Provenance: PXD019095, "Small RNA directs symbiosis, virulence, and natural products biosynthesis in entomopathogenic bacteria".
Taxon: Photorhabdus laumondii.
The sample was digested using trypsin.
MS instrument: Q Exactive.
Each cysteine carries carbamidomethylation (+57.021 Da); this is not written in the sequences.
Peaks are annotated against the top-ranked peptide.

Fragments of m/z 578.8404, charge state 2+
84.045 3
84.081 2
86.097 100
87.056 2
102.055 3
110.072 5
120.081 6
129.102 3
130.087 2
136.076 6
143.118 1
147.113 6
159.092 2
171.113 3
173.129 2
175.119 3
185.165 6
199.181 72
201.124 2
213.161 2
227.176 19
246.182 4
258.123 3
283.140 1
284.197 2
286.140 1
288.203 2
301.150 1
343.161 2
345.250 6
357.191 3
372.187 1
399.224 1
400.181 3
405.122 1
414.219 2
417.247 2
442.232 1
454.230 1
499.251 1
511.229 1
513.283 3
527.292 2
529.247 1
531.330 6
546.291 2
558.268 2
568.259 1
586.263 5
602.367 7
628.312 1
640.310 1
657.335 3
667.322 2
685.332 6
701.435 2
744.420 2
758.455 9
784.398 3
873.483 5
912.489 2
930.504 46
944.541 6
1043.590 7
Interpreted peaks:
K-NH3 immonium	84.081
L/I immonium	86.097
y1-H2O	129.102
y1-NH3	130.087
int LG-CO	143.118
y1	147.113
W immonium	159.092
int LG	171.113
a2	199.181
b2	227.176
y2	246.182
int AW	258.123
b3	284.197
int LGD	286.140
int LGDG	343.161
y3	345.250
int VAW	357.191
b4	399.224
int GVAW	414.219
y4	531.330
y5	602.367
y6	701.435
y7	758.455
y8	873.483
y9-H2O	912.489
y9	930.504
y10	1043.590
Sequence: LLGDGVAWVVK
Match confidence: near certain
Alternative assignments: none in contention
Modifications: none
Precursor error: +0.9 ppm
Cleavages seen: 10 of 10
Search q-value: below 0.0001
Protein match: PTS trehalose transporter subunit IIBC (treB, A0A6L9JWQ5)
Measured neutral mass: 1155.666 Da
Order taken from the database: none